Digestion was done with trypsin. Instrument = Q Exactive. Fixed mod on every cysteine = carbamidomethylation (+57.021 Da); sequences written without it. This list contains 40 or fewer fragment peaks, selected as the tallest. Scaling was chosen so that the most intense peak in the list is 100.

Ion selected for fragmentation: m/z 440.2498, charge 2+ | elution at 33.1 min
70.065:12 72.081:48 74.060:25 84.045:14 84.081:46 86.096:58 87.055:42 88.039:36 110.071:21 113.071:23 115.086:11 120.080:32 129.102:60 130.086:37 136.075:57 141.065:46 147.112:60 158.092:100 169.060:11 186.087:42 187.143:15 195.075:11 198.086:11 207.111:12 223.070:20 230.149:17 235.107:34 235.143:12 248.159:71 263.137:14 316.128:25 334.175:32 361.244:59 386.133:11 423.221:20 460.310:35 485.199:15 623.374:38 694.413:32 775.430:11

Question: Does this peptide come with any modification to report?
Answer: The answer is no.

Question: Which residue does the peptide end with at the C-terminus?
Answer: Lysine (K).

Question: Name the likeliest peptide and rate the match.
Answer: NAAYVITK
Confidence in the match: confident

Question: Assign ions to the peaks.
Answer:
147.112 → y1
248.159 → y2
361.244 → y3
460.310 → y4
623.374 → y5
694.413 → y6
186.087 → b2
129.102 → y1-H2O
130.086 → y1-NH3
230.149 → y2-H2O
169.060 → b2-NH3
87.055 → a1
158.092 → a2
207.111 → internal AY-CO
235.107 → internal AY
235.143 → internal YV-CO
263.137 → internal YV
334.175 → internal AYV
72.081 → imm. V
74.060 → imm. T
84.081 → imm. K-NH3
86.096 → imm. L/I
136.075 → imm. Y

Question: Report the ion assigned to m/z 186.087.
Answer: Assignment for m/z 186.087: b2, i.e. the first 2 residues (NA), charge 1+.